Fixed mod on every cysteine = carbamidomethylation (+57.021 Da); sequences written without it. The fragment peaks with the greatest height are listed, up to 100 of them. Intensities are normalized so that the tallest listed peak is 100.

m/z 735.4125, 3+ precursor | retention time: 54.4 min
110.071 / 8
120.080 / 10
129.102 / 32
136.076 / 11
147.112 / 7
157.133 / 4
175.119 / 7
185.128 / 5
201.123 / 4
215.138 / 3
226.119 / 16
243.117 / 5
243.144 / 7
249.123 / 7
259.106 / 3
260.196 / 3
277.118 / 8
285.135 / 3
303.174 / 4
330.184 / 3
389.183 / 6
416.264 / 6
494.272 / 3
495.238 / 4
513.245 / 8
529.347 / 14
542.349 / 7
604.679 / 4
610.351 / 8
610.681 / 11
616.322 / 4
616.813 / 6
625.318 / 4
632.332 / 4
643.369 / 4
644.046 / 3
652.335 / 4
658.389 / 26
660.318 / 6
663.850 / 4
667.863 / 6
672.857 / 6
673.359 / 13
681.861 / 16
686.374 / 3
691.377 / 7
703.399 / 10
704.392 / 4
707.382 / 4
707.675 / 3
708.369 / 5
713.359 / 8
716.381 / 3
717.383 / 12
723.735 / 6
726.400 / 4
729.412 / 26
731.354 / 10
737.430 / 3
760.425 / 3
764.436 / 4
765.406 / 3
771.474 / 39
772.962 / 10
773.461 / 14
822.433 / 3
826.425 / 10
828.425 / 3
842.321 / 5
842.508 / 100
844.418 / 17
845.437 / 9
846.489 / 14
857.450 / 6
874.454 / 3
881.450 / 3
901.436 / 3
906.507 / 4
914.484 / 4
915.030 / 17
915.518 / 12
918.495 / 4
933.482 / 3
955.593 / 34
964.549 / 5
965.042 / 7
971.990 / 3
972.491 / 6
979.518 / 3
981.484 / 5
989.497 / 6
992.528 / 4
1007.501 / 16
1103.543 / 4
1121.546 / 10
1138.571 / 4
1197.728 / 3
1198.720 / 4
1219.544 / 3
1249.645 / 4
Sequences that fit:
1. EFVHFALYNKIAIELLQR | very high
Modifications: none | Mass error: +0.1 ppm | Explained intensity: 67% | Backbone bonds with an ion: 15 of 17 | Order not shown by the fragments: E1-F2, L7-Y8
Annotated peaks:
110.07  immonium H
120.08  immonium F
136.08  immonium Y
157.13  int. AL-CO
175.12  y1
185.13  int. AL
243.14  int. NK
249.12  a2
259.11  b2-H2O
277.12  b2
285.14  int. HF
303.17  y2
416.26  y3
495.24  b4-H2O
513.25  b4
529.35  y4
542.35  y9 2+
610.35  y15 3+
610.68  y15 3+ isotope
616.32  b10-H2O 2+
616.81  b10-NH3 2+
625.32  b10 2+
658.39  y5
660.32  b5
672.86  b11-H2O 2+
673.36  b11-NH3 2+
681.86  b11 2+
708.37  b12-H2O 2+
717.38  b12 2+
729.41  parent-H2O 3+
731.35  b6
764.44  y13-NH3 2+
765.41  b13-NH3 2+
771.47  y6
772.96  y13 2+
773.46  y13 2+ isotope
826.43  b7-H2O
842.51  y7
846.49  y14 2+
906.51  y15-NH3 2+
915.03  y15 2+
955.59  y8
964.55  y16 2+
965.04  y16 2+ isotope
989.50  b8-H2O
1007.50  b8
1103.54  b9-H2O
1121.55  b9
1197.73  y10
1249.65  b10

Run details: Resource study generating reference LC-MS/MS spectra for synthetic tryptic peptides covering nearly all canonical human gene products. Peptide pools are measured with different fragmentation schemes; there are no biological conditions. Sample details: run type: standard. MS2 fragmentation method: HCD. The peptides are synthetic standards.